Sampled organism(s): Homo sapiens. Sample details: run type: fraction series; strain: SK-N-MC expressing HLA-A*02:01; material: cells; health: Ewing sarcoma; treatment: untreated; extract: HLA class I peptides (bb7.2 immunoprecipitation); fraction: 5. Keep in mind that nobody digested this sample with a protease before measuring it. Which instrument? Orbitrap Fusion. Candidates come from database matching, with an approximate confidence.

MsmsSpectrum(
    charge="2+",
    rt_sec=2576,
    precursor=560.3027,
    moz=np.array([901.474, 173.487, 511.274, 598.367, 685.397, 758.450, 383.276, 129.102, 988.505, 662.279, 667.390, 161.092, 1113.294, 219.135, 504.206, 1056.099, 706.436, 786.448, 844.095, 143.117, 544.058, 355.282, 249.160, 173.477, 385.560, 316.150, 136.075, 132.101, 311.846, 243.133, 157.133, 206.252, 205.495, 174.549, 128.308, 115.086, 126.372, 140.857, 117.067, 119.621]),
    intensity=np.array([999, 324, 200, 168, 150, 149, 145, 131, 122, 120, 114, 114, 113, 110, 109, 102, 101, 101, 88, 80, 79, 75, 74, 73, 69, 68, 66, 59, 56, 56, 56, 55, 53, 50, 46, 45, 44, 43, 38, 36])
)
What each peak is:
mz,ion
901.474,b8
598.367,b5
685.397,b6
758.450,a7
383.276,b3
988.505,b9
667.390,b6-H2O
219.135,y2
786.448,b7
355.282,a3
316.150,y3-H2O
132.101,y1
Match: RILSQSTDSL - 99%
Modified residues: none
Elemental formula: C46H82N14O18
Calculated monoisotopic mass: 1118.5932 Da
Error: -2.1 ppm
Bonds covered: 6 of 9
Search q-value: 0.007
Protein match: Rho guanine nucleotide exchange factor 2 (ARHGEF2, Q92974)
Residues the ladder does not order: R1-L3, S4-Q5